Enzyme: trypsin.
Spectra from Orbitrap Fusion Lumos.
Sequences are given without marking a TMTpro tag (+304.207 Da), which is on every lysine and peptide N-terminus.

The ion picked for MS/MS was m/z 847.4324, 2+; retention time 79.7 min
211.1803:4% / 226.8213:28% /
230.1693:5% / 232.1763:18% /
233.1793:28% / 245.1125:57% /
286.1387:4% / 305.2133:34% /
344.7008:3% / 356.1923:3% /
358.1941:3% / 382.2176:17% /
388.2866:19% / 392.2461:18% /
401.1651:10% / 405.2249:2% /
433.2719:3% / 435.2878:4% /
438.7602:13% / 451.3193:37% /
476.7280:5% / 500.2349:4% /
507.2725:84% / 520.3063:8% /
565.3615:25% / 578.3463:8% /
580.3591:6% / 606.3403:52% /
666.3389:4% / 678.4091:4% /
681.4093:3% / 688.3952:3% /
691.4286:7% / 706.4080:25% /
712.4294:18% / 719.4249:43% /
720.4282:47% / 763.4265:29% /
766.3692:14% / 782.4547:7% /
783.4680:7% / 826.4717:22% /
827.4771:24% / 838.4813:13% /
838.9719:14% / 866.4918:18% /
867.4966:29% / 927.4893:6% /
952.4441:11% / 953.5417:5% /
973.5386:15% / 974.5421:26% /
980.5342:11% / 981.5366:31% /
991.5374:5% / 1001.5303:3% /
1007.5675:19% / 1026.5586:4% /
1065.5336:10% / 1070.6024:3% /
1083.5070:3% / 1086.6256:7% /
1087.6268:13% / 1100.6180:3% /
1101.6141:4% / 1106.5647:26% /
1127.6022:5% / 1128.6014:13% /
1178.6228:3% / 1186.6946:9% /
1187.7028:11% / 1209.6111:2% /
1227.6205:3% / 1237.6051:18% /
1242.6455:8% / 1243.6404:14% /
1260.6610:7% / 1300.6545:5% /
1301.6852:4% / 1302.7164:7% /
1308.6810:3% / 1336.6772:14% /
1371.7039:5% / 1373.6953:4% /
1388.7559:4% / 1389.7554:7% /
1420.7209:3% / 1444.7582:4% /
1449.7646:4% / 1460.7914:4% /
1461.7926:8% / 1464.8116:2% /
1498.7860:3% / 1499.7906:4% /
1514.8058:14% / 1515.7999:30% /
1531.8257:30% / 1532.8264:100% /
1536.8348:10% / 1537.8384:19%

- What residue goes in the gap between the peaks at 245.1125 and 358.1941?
  With a residue mass of 113.0841, leucine or isoleucine (L/I) matches the gap of 113.0816.

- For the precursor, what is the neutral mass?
  M = (m/z − 1.00728) × 2 = 1692.850 Da.

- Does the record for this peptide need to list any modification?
  The answer is no.

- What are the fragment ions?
  - 245.1125: y2 +PE
- 358.1941: y3 +I
- 392.2461: b1 +S
- 520.3063: b3 +GA
- 706.4080: b5 +SV
- 763.4265: b6 +G
- 991.5374: b8 +ID
- 1106.5647: b9 +D
- 1237.6051: b10 +M
- 1336.6772: b11 +V
- 1449.7646: b12 +I
- 688.3952: b5-H2O
- 973.5386: b8-H2O
- 678.4091: a5
- 1209.6111: a10
- 1308.6810: a11
- 305.2133: whole tag

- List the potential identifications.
    SGASVGIDDMVIPE (99%)

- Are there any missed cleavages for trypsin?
  Missed cleavages: none.

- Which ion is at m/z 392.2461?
  m/z 392.2461 corresponds to b1, i.e. the first residue (S), charge 1+.

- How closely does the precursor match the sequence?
  The m/z calculates to 847.4355, so the error is -3.7 ppm.